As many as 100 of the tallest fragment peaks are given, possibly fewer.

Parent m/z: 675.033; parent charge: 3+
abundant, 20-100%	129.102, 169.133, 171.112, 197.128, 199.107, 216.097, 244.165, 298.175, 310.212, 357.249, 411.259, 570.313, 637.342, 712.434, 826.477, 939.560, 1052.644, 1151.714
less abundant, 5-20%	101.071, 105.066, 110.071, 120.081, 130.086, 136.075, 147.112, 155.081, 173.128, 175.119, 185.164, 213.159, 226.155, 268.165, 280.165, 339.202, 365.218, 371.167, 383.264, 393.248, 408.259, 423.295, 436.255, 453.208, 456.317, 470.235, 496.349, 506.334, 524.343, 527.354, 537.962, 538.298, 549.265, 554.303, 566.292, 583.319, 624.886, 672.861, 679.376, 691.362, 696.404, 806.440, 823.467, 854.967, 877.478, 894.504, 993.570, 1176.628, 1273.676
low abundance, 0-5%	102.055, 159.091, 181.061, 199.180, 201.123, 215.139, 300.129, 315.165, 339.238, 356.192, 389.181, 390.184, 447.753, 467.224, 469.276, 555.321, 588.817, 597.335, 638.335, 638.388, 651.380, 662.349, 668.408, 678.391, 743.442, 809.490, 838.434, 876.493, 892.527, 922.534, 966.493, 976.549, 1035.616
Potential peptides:
#1 SQVPPGLAPPLQFHPQGPR (prob. 0.99)
Mods: none | Calculated monoisotopic mass: 2022.0799 Da | Share of listed intensity explained: 23% | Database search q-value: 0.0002 | Neutral mass: 2022.077 Da | Residues the ladder does not order: S1-Q2, P5-G6, P10-L11, P15-P18
Fragment assignments: imm Q at 101.071; imm H at 110.071; imm F at 120.081; y1 at 175.119; b2 at 216.097; b3 at 315.165; a6 at 538.298; b6-17 at 549.265; y5 at 554.303; b6 at 566.292; y16(3+) at 570.313; y10(2+) at 588.817; y11(2+) at 637.342; a7 at 651.380; b7-17 at 662.349; y12(2+) at 672.861; b7 at 679.376; y6 at 691.362; y15(2+) at 806.440; y7 at 838.434; y16(2+) at 854.967; y8 at 966.493; y10 at 1176.628; y11 at 1273.676
Probable co-eluting peptide: TPVILNGQAVLPK [z=2] - y1 at 147.112; b2 at 199.107; y2 at 244.165; b3 at 298.175; y3 at 357.249; b4 at 411.259; y4 at 456.317; b5 at 524.343; y5 at 527.354; b6 at 638.388; y7 at 712.434; b8 at 823.467; y8 at 826.477; b9 at 894.504; y9 at 939.560; b10 at 993.570; y10 at 1052.644; y11 at 1151.714

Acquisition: Cleavage enzyme: trypsin. MS used: Q Exactive HF-X.